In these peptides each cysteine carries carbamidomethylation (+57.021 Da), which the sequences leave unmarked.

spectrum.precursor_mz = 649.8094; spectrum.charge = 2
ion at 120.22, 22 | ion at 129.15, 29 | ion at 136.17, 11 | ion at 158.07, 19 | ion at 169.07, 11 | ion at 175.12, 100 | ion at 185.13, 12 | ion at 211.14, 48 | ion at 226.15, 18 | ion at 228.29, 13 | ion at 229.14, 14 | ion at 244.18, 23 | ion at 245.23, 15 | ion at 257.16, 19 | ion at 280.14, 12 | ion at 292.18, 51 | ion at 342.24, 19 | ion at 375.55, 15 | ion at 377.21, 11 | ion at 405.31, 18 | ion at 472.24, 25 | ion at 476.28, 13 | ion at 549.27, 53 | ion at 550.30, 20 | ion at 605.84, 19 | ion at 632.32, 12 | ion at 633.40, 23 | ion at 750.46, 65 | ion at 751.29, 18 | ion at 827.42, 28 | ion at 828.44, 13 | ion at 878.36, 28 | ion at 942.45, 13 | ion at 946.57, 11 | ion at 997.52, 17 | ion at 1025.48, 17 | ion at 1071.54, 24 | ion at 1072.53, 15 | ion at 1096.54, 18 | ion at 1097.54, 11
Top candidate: AREDYDQFVR 0.99
Calculated mass: 1297.6051 Da
Precursor error: -0.7 ppm
Taxon: Rattus norvegicus
Fragment annotation:
175.12: y1
549.27: y4
827.42: y6
942.45: y7
1071.54: y8
228.29: b2
472.24: b4
750.46: b6
878.36: b7
1025.48: b8
158.07: y1-NH3
257.16: y2-NH3
211.14: b2-NH3
1096.54: a9
120.22: immonium F
136.17: immonium Y
550.30: y4 isotope
751.29: b6 isotope
828.44: y6 isotope
1072.53: y8 isotope

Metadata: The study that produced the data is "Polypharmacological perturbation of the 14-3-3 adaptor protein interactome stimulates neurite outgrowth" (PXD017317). The biological material was derived from Rattus norvegicus. Conditions of this sample: material: cortical neuron lysate; time: 7 days in vitro; extract: GST-14-3-3 epsilon pull-down. Digestion protease: trypsin. Analysis was carried out on Orbitrap Fusion. Fragment m/z values are accurate only to about 0.5.